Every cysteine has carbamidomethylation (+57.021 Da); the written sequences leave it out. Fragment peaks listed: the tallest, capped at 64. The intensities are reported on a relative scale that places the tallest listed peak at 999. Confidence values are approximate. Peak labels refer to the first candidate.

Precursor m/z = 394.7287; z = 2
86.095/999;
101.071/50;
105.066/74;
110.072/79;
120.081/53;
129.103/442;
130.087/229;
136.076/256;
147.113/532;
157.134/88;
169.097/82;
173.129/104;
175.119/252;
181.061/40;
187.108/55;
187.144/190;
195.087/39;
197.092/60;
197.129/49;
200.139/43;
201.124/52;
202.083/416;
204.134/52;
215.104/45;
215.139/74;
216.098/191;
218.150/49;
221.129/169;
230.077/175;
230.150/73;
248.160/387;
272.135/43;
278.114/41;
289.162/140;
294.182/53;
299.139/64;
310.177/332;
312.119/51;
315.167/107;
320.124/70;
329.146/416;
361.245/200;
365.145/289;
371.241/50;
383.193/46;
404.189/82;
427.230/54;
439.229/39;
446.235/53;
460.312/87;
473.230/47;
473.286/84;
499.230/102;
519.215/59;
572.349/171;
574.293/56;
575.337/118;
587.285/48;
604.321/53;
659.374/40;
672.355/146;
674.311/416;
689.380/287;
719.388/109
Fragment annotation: 86.095 = immonium L/I, 129.103 = y1-H2O, 130.087 = y1-NH3, 147.113 = y1, 197.092 = b2-NH3, 230.150 = y2-H2O, 248.160 = y2, 312.119 = b3-NH3, 329.146 = b3, 361.245 = y3, 460.312 = y4, 575.337 = y5, 672.355 = y6-NH3, 689.380 = y6
Suggested sequence: VNDVITK
Reliability: very high, 99%
Modified residues: none
Monoisotopic mass: 787.4440 Da
Mass error: -1.4 ppm
Intensity explained: 43%
Observed mass: 787.443 Da
Residues the ladder does not order: none

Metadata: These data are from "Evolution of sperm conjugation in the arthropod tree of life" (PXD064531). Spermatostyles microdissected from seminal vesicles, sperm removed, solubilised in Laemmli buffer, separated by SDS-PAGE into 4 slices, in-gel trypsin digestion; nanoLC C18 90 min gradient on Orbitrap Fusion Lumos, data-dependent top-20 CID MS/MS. Recorded for this sample: organism: Cuerna striata; material: spermatostyles (pooled from several males); extract: SDS-PAGE gel slice, in-gel tryptic digest; fraction: gel slice 2. For digestion, trypsin was used. Run on Orbitrap Fusion Lumos.